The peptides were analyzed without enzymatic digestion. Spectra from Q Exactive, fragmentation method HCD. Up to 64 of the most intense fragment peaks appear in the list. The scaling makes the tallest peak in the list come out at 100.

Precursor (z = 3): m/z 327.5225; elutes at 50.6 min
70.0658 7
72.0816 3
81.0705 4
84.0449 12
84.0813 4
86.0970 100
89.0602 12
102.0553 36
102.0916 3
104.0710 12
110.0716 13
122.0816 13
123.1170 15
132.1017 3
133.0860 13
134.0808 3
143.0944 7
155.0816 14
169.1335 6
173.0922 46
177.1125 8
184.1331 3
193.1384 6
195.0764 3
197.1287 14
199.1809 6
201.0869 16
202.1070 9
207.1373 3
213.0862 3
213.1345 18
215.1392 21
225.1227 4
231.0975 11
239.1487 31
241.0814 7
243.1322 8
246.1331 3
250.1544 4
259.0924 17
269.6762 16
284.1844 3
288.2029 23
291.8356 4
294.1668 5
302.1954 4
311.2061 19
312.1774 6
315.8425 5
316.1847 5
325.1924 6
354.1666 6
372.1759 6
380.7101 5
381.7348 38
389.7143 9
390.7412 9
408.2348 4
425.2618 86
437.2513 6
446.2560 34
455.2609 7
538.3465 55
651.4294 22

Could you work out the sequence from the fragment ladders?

Precursor at m/z 327.5225 and 3+, hence neutral mass 979.546 Da.

y ions: C-terminus first, starting mass water plus a proton (19.018):
y1 132.1017: +113.0839 = L/I
y2 288.2029: +156.1012 = R
y3 425.2618: +137.0589 = H
y4 538.3465: +113.0847 = L/I
y5 651.4294: +113.0829 = L/I
Delta mass, final y ion to intact peptide (MH+): 329.12 = a stretch of undetermined residues

Putting the steps together: {329.12}LLHRL. This is not a full sequence. Read L as L or I.

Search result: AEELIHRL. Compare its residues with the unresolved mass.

329.12: AEE, 329.122 by calculation
Its calculated mass is 979.545 Da, and the precursor gives 979.546.

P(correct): 99%
Peak labels: 84.0449 (imm(E-H2O)), 86.0970 (imm(L/I)), 102.0553 (imm(E)), 110.0716 (imm(H)), 132.1017 (y1), 173.0922 (a2), 201.0869 (b2), 213.1345 (y3++), 215.1392 (int(EL-CO)), 225.1227 (int(EL-H2O)), 231.0975 (int(EE-CO)), 241.0814 (int(EE-H2O)), 243.1322 (int(EL)), 259.0924 (int(EE)), 269.6762 (y4++), 288.2029 (y2), 294.1668 (int(HR)), 354.1666 (int(EEL-H2O)), 372.1759 (int(EEL)), 381.7348 (y6-H2O++), 390.7412 (y6++), 408.2348 (y3-NH3), 425.2618 (y3), 446.2560 (y7-H2O++), 455.2609 (y7++), 538.3465 (y4), 651.4294 (y5)